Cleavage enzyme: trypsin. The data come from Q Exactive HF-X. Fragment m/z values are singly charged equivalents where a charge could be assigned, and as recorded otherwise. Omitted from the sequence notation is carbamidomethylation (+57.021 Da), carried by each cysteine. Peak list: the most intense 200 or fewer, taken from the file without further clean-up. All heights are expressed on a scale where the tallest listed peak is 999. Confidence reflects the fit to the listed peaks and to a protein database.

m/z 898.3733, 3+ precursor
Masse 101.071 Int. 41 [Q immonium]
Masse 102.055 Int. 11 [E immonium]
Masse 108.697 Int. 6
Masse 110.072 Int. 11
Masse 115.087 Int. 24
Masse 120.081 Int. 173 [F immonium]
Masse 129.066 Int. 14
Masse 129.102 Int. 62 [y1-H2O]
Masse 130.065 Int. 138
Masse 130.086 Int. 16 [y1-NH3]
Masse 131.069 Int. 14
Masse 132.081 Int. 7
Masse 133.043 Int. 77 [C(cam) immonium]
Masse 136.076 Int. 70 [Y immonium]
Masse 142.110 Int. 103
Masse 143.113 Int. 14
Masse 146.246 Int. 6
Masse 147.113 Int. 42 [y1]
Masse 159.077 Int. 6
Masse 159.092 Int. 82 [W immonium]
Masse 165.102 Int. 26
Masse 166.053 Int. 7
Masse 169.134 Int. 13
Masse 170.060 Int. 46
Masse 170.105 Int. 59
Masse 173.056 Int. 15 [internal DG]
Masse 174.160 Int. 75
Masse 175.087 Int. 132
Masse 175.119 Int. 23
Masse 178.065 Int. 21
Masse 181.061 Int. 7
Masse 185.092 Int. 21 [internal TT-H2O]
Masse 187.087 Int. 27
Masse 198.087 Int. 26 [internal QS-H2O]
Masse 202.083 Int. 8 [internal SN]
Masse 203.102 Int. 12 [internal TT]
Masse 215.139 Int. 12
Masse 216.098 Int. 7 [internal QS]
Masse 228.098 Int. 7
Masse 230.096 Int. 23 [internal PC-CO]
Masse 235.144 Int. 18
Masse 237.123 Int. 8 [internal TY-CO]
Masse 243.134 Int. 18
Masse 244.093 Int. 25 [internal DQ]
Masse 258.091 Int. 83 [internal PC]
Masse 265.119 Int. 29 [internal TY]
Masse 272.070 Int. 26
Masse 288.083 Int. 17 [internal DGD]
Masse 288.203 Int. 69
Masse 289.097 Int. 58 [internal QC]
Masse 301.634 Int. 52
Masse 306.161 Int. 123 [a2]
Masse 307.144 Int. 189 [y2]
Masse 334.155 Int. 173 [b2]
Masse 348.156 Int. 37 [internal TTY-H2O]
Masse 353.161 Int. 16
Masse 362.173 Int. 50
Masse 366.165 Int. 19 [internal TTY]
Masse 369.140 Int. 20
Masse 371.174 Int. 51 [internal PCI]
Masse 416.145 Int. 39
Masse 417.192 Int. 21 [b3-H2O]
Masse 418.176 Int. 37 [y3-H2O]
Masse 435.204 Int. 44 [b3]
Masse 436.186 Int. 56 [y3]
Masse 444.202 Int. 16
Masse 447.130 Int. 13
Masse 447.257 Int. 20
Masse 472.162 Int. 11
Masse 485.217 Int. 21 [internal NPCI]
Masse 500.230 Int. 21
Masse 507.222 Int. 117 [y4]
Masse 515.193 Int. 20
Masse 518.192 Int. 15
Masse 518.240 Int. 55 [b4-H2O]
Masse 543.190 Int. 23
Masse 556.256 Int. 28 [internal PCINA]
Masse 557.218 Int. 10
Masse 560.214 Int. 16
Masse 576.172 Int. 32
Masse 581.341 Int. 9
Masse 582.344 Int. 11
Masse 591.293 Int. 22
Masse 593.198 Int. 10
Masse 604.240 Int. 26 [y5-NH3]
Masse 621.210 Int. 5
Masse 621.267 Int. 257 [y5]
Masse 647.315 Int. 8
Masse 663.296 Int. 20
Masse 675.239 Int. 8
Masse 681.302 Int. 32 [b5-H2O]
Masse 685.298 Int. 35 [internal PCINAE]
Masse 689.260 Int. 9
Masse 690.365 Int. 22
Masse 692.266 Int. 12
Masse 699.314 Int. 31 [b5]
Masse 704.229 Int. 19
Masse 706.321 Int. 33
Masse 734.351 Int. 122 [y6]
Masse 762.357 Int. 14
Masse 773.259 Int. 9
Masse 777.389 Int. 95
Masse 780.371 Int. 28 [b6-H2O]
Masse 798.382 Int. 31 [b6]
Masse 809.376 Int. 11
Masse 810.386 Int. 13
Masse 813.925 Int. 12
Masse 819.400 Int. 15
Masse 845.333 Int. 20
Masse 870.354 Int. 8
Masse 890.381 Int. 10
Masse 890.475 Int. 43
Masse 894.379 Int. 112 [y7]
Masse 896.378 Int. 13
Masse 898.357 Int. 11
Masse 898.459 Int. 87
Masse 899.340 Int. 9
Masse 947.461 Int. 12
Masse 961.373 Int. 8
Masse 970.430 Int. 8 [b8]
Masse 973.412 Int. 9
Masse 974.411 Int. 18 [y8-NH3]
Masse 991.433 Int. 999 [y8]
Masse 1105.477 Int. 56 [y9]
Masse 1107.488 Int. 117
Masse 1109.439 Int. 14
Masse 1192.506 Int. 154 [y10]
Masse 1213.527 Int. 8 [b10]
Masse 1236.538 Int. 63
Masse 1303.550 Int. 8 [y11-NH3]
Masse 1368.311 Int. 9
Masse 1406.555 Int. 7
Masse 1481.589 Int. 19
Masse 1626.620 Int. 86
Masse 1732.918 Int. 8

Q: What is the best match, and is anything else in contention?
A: FWTTYVDGDQCQSNPCINAECK [near certain, 99%]

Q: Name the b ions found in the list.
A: b2, b3, b5, b6, b8 and b10.

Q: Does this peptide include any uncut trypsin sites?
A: No site was missed.